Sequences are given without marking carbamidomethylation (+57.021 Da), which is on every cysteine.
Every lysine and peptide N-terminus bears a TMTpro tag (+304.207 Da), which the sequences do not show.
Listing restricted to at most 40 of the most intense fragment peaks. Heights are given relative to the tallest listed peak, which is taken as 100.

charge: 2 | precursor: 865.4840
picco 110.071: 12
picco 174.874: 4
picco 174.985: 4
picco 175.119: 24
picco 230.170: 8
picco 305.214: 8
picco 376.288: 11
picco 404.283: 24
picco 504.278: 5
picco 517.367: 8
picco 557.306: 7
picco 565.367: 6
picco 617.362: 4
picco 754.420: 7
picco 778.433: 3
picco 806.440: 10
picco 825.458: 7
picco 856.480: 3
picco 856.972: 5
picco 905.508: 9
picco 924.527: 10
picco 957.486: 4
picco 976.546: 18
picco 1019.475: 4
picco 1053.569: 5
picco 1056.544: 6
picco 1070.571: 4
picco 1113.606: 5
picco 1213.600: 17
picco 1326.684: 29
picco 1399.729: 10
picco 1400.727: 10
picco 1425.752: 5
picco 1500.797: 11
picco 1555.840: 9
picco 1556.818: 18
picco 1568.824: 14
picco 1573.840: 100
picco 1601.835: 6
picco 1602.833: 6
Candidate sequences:
#1 VICEVAHITLDR: near certain, 99%
Calculated monoisotopic mass: 1728.9517 Da; Error: +1.0 ppm; Explained intensity: 53%; Backbone bonds with an ion: 9 of 11; Measured neutral mass: 1728.953 Da; Stretches of unproven order: T9-D11
Ions assigned:
- 110.071: immonium H
- 175.119: y1
- 305.214: intact tag
- 376.288: a1
- 404.283: b1
- 504.278: y4
- 517.367: b2
- 557.306: b7++
- 617.362: y5
- 754.420: y6
- 778.433: b11++
- 806.440: b4
- 825.458: y7
- 856.480: p-H2O++
- 856.972: p-NH3++
- 905.508: b5
- 924.527: y8
- 976.546: b6
- 1053.569: y9
- 1113.606: b7
- 1213.600: y10
- 1326.684: y11
- 1555.840: b11

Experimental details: Organisms in this study: Acyrthosiphon pisum and Mus musculus. The sample: material: tissue membrane protein fraction (pooled TMT mix of six tissues); tmt channels: kidney, heart, brain, liver, brown adipose tissue, white adipose tissue (2 replicates each), tissue mixture; extract: SDC-ACE enriched de-palmitoylated peptides; method: TMTpro labelling, high pH RP fractionation, Orbitrap Exploris 480, HCD; fraction: high pH fraction 05. The digestion used trypsin. Precursors were fragmented using HCD.